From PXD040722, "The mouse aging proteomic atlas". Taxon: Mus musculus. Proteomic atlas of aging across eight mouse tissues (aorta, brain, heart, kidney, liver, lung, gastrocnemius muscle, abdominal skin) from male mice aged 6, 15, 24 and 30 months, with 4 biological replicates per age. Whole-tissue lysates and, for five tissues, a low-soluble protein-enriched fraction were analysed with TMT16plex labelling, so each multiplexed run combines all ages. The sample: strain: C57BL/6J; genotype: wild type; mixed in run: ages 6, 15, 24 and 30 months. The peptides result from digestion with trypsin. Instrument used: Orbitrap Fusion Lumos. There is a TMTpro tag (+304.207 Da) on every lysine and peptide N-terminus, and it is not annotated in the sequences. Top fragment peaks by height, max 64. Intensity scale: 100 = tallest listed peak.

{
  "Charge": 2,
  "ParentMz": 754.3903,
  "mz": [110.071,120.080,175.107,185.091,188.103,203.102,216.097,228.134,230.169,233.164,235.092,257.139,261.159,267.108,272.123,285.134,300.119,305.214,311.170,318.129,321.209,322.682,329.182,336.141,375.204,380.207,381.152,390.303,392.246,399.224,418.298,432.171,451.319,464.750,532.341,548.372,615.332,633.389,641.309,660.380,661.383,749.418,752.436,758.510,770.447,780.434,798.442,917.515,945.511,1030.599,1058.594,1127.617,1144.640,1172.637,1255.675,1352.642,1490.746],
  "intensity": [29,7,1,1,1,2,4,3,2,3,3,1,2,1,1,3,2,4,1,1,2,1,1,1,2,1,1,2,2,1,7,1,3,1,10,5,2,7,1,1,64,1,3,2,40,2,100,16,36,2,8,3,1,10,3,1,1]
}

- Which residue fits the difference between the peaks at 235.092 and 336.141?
  A residue mass of 101.048, that of threonine (T), matches the observed gap of 101.049.

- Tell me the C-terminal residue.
  Aspartate (D)

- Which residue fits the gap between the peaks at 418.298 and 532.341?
  Gap of 114.043 observed, consistent with residue mass 114.043 for asparagine (N).

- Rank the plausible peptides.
  LNEHFLNTTD [0.99]

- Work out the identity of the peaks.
  235.092: y2; 336.141: y3; 418.298: b1; 532.341: b2; 661.383: b3; 798.442: b4; 945.511: b5; 1058.594: b6; 1172.637: b7; 318.129: y3-H2O; 432.171: y4-H2O; 780.434: b4-H2O; 464.750: b5-NH3^2; 1255.675: b8-H2O; 390.303: a1; 633.389: a3; 770.447: a4; 917.515: a5; 1030.599: a6; 1144.640: a7; 175.107: int TT-CO; 185.091: int TT-H2O; 188.103: int NT-CO; 203.102: int TT; 216.097: int NT; 228.134: int LN; 233.164: int FL-CO; 257.139: int HF-CO; 261.159: int FL; 267.108: int EH; 285.134: int HF; 311.170: int LNT-H2O; 329.182: int LNT; 375.204: int FLN; 381.152: int NEH; 110.071: imm(H); 120.080: imm(F); 305.214: cleaved tag